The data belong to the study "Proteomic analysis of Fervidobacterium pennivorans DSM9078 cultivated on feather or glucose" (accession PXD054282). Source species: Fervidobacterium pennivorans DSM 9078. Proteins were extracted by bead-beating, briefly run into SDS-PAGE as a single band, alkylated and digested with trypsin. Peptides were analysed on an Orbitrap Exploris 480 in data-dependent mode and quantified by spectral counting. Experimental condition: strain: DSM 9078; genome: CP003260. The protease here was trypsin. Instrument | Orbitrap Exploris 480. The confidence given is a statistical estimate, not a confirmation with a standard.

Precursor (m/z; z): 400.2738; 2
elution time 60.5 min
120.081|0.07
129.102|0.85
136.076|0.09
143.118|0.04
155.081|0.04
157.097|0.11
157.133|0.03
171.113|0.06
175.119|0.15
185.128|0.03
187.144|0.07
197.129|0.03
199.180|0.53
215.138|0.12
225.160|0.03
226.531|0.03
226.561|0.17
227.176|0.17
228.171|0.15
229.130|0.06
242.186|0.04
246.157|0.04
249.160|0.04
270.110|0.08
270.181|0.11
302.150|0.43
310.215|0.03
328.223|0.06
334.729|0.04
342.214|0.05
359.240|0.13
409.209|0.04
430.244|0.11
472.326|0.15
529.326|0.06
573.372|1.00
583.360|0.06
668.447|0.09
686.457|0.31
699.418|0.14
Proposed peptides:
#1 ILTLLAR [0.99]
Mods: none; Elemental formula: C37H70N10O9; Theoretical neutral mass: 798.5327 Da; Precursor mass error: +0.4 ppm; Explained intensity: 53%; Cleavages seen: 6 of 6; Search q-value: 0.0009; Taxon: Fervidobacterium pennivorans; Neutral mass: 798.533 Da
Annotation:
120.081|0.07 = unassigned
129.102|0.85 = unassigned
136.076|0.09 = unassigned
143.118|0.04 = unassigned
155.081|0.04 = unassigned
157.097|0.11 = unassigned
157.133|0.03 = internal LA-CO
171.113|0.06 = unassigned
175.119|0.15 = y(1)
185.128|0.03 = internal LA
187.144|0.07 = internal LT-CO
197.129|0.03 = internal LT-H2O
199.180|0.53 = a(2)
215.138|0.12 = internal LT
225.160|0.03 = unassigned
226.531|0.03 = unassigned
226.561|0.17 = unassigned
227.176|0.17 = b(2)
228.171|0.15 = unassigned
229.130|0.06 = y(2)-NH3
242.186|0.04 = unassigned
246.157|0.04 = y(2)
249.160|0.04 = unassigned
270.110|0.08 = unassigned
270.181|0.11 = unassigned
302.150|0.43 = unassigned
310.215|0.03 = b(3)-H2O
328.223|0.06 = b(3)
334.729|0.04 = y(6)-H2O++
342.214|0.05 = y(3)-NH3
359.240|0.13 = y(3)
409.209|0.04 = unassigned
430.244|0.11 = unassigned
472.326|0.15 = y(4)
529.326|0.06 = unassigned
573.372|1.00 = y(5)
583.360|0.06 = unassigned
668.447|0.09 = y(6)-H2O
686.457|0.31 = y(6)
699.418|0.14 = unassigned